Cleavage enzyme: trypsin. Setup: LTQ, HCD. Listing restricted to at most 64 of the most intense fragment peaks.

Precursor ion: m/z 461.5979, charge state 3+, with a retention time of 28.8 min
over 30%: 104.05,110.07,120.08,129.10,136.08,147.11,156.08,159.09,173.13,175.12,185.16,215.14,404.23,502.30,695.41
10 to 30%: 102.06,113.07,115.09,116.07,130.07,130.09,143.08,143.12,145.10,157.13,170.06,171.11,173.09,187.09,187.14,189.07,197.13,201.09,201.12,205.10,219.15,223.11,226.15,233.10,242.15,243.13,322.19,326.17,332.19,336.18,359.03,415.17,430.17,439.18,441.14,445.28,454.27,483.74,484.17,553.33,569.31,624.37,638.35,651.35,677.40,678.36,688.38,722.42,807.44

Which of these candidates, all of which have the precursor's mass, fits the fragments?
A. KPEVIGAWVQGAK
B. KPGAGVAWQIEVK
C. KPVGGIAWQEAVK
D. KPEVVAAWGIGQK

Option D. The matched b and y ions number 7 for A, 3 for B, 3 for C and 10 for D.

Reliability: almost certain, 99%
Fragment annotation: 147.11 y(1)+, 332.19 y(3)+, 445.28 y(4)+, 502.30 y(5)+, 688.38 y(6)+, 226.15 b(2)+, 454.27 b(4)+, 553.33 b(5)+, 624.37 b(6)+, 695.41 b(7)+, 129.10 y(1)-H2O+, 130.09 y(1)-NH3+, 336.18 y(6)-NH3++, 677.40 b(7)-H2O+, 242.15 int VAA, 326.17 int PEV, 102.06 E immonium, 159.09 W immonium